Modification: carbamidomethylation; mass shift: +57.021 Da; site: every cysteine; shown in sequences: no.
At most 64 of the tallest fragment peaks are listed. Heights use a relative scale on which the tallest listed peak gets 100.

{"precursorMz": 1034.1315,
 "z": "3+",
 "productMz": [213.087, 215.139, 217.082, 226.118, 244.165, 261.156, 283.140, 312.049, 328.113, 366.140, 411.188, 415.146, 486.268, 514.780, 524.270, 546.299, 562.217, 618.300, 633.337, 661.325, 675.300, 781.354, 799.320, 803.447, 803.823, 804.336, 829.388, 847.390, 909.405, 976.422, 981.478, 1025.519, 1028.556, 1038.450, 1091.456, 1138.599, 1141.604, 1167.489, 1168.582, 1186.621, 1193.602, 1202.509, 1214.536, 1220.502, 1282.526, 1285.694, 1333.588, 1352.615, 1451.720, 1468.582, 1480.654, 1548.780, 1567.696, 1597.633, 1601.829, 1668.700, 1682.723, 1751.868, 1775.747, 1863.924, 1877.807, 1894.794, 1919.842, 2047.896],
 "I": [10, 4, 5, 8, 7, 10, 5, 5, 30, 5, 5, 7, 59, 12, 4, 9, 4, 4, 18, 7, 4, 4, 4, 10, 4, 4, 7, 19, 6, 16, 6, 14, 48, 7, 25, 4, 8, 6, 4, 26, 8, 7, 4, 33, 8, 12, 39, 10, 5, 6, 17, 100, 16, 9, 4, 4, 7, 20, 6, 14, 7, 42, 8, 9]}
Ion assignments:
- y3 +GGK, 261.156
- y5 +PQ, 486.268
- y6 +F, 633.337
- y8 +GL, 803.447
- y10 +PQ, 1028.556
- y10 2+, 514.780
- y12 +GT, 1186.621
- y13 +V, 1285.694
- b7, 781.354
- b8 +Q, 909.405
- b9 +E, 1038.450
- b10 +E, 1167.489
- b11 +D, 1282.526
- b13 +GE, 1468.582
- b14 +E, 1597.633
- b14 2+, 799.320
- b4-H2O, 411.188
- internal PQG, 283.140
Sequence: GELEHSQQEEDGEEAM(ox)VGTPQGLFPQGGK, probability 99%
Modified residues: oxidation on M16; Monoisotopic mass: 3099.3727 Da; Precursor mass error: -0.0 ppm; Protein match: Chromogranin-A (Chga, P26339); Residues: 303-331; Organism: Mus musculus

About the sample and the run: The sample is from Mus musculus. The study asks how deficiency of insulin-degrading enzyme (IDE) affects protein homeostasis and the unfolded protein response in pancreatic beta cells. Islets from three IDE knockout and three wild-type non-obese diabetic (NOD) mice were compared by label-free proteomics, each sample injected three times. The sample: strain: NOD; material: pancreatic islets. Enzyme used for proteolysis: trypsin. The mass spectrometer used for acquisition was timsTOF. Processing: isotope clusters collapsed and converted to charge 1; other peaks left as measured.